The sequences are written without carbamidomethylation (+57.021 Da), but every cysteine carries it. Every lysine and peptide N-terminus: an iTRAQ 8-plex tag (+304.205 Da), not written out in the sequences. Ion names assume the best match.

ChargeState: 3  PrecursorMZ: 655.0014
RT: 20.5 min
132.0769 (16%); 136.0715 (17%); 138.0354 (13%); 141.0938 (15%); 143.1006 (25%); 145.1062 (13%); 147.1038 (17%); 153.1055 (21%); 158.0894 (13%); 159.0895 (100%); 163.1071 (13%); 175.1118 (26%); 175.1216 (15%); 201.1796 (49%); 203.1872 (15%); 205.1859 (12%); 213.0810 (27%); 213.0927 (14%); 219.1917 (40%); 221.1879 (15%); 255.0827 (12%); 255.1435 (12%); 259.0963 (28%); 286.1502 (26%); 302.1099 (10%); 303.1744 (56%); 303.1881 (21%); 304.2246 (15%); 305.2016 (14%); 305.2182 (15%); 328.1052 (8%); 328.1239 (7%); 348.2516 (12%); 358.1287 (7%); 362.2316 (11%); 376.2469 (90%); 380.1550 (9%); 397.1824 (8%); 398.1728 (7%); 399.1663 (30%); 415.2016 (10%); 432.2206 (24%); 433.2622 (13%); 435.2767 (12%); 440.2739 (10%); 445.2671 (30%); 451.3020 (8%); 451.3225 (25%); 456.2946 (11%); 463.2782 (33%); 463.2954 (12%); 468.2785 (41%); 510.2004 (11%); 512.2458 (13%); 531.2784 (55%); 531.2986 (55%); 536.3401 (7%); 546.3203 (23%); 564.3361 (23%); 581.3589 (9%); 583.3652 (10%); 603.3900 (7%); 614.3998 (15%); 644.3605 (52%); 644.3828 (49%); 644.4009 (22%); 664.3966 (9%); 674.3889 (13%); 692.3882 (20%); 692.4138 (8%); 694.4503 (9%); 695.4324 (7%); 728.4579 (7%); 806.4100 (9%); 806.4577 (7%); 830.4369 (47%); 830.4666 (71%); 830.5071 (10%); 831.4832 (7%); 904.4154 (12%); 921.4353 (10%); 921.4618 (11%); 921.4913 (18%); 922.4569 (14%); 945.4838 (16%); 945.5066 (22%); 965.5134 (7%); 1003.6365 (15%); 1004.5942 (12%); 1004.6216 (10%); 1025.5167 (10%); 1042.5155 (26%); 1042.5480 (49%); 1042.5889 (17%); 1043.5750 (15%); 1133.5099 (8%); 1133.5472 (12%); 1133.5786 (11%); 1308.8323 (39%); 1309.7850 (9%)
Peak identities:
ion	m/z
y1+ +R	175.1216
y2+ +Q	303.1744
y3+ +E	432.2206
y4+ +V	531.2986
y5+ +L	644.3828
y6+ +W	830.4666
y7+ +D	945.4838
y8+ +P	1042.5155
b1+ +A	376.2469
b2+ +S	463.2782
b3+ +T	564.3361
b4+ +Q	692.3882
b6+ +ND	921.4618
b8+ +PD	1133.5472
y1-NH3+	158.0894
y2-NH3+	286.1502
y3-NH3+	415.2016
y8-NH3+	1025.5167
b2-H2O+	445.2671
b3-H2O+	546.3203
b4-H2O+	674.3889
b6-NH3+	904.4154
a1+	348.2516
a3+	536.3401
a4+	664.3966
internal PDW	399.1663
imm. W	159.0895
Top hit: ASTQNDPDWLVEQR
Probability: 99%
Alternative assignments: nothing close
Modified residues: only the fixed ones | Chemical formula: C77[13C]7H131N24[15N]O29 | Calculated monoisotopic mass: 1961.9750 Da | Error: +3.8 ppm | Cleavages seen: 12 of 13 | Residues the ladder does not order: N5-D6

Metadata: Sample origin: Arachis hypogaea. The sample: run type: fraction series; material: shell; extract: high-pH reversed-phase peptide fraction; itraq channels: mixed treatment conditions. The digestion used trypsin. The peptides were measured on TripleTOF 5600.